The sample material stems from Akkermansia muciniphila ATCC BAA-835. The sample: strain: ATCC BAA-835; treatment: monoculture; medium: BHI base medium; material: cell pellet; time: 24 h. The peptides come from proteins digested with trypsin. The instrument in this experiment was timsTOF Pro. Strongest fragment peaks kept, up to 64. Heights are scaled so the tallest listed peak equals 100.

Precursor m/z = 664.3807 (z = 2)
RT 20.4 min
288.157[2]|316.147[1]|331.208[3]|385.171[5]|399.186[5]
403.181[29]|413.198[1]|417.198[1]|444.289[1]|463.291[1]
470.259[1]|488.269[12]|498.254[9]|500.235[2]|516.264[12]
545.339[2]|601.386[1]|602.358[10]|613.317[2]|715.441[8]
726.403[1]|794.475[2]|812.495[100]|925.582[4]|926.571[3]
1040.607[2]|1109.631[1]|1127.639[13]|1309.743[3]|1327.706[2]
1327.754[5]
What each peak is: [(331.208, "y3 +VGR"), (444.289, "y4 +L"), (545.339, "y5 +T"), (602.358, "y6 +G"), (715.441, "y7 +L"), (812.495, "y8 +P"), (925.582, "y9 +I"), (463.291, "y9++"), (1040.607, "y10 +D"), (1127.639, "y11 +S"), (288.157, "b3 +TVS"), (403.181, "b4 +D"), (516.264, "b5 +I"), (613.317, "b6 +P"), (726.403, "b7 +L"), (1109.631, "y11-H2O"), (385.171, "b4-H2O"), (498.254, "b5-H2O"), (488.269, "a5"), (1327.754, "prec"), (316.147, "int(SDI)")]
First choice: TVSDIPLGTLVGR (99%)
Chemical formula: C58H102N16O19
Calculated monoisotopic mass: 1326.7507 Da
Cleavages seen: 9 of 12
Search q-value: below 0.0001
Organism: Akkermansia muciniphila
Observed mass: 1326.747 Da
Residues whose order the peaks leave open: T1-V2, V11-R13